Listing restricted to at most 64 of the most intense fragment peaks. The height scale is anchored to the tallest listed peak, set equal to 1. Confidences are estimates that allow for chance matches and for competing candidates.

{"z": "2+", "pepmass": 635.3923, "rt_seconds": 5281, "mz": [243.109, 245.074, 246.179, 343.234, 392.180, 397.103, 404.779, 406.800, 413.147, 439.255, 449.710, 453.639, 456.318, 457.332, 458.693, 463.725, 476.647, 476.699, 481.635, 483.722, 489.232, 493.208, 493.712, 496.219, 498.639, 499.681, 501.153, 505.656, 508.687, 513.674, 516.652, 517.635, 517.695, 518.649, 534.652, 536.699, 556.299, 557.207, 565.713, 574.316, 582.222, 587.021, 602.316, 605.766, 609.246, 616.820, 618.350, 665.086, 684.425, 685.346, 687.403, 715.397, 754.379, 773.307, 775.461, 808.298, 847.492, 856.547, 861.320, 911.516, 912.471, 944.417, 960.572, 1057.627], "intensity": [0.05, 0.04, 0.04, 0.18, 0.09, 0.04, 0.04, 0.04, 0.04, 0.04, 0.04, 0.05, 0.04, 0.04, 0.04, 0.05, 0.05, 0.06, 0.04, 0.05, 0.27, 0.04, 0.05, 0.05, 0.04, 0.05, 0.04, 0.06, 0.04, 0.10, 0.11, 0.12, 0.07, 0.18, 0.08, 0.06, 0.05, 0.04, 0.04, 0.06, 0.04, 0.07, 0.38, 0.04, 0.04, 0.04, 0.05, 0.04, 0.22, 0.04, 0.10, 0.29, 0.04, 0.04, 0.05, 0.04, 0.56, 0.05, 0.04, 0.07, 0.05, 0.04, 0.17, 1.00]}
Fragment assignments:
* 246.179 = y2 +VK
* 343.234 = y3 +P
* 456.318 = y4 +I
* 684.425 = y6 +DL
* 847.492 = y7 +Y
* 960.572 = y8 +I
* 1057.627 = y9 +P
* 392.180 = int. IYD
* 439.255 = int. DLIP
* 489.232 = int. PIYD
* 602.316 = int. PIYDL
* 715.397 = int. PIYDLI
Peptide matches:
  LVPIYDLIPVK	near certain, 99%
Chemical formula: C63H104N12O15
Theoretical neutral mass: 1268.7744 Da
Precursor mass error: -3.4 ppm
Bond coverage: 7 of 10
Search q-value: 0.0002
Species: Bos taurus
Neutral mass: 1268.770 Da
Residues the ladder does not order: L1-V2, D6-L7, V10-K11

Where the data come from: organism=Bos taurus. Enzyme used for proteolysis: trypsin. Data acquired on timsTOF.